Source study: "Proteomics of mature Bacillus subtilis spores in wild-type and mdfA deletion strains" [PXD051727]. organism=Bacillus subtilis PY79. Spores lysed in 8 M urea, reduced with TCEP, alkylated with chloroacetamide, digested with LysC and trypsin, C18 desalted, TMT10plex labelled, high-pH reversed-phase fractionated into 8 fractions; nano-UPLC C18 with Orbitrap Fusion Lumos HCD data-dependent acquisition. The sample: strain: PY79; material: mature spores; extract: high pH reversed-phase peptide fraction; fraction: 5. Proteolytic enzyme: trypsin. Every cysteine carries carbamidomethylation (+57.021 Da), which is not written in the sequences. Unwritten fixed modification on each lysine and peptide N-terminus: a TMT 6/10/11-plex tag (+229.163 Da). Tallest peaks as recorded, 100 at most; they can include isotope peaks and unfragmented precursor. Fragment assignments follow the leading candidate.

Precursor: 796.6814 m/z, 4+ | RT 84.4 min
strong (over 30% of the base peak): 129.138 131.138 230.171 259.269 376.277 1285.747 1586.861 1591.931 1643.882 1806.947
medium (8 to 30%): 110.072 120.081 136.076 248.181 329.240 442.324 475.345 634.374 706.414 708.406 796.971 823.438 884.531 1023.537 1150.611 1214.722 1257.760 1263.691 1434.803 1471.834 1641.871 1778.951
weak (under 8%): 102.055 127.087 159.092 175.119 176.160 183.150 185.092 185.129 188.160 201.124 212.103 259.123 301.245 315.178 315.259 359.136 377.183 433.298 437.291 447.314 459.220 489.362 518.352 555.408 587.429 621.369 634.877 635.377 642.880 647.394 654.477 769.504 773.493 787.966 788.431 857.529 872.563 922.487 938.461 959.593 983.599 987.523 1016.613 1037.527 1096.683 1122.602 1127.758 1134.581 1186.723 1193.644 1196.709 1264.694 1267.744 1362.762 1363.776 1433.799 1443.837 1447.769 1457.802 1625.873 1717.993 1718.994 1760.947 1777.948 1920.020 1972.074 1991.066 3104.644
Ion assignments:
376.277  y1
475.345  y2
706.414  y4
922.487  y6
1023.537  y7
1122.602  y8
1193.644  y9
587.429  b1
773.493  b3
872.563  b4
959.593  b5
1016.613  b6
1214.722  b8
1285.747  b9
1471.834  b10
1586.861  b11
1643.882  b12
1806.947  b13
1920.020  b14
1991.066  b15
1196.709  b8-H2O
1267.744  b9-H2O
634.374  b9-H2O++
1625.873  b12-H2O
987.523  b15-NH3++
1186.723  a8
1257.760  a9
1443.837  a10
1778.951  a13
185.129  internal IA
201.124  internal VT
359.136  internal WDG
102.055  immonium E
136.076  immonium Y
159.092  immonium W
230.171  intact tag
129.138  tag reporter
131.138  tag reporter
634.877  b9-H2O++ iso1
Best match: KGEVSGPTAWDGYIAAVTTDACVK
Estimated confidence: 99%
Theoretical neutral mass: 3182.6890 Da
Mass error: +2.3 ppm
Explained intensity: 54%
Bond coverage: 19 of 23
Source protein: Inositol 2-dehydrogenase/D-chiro-inositol 3-dehydrogenase (iolG, P26935)
Protein positions: 294-317
Species: Bacillus subtilis
Stretches of unproven order: G2-E3, P7-T8, T19-D20, A21-C22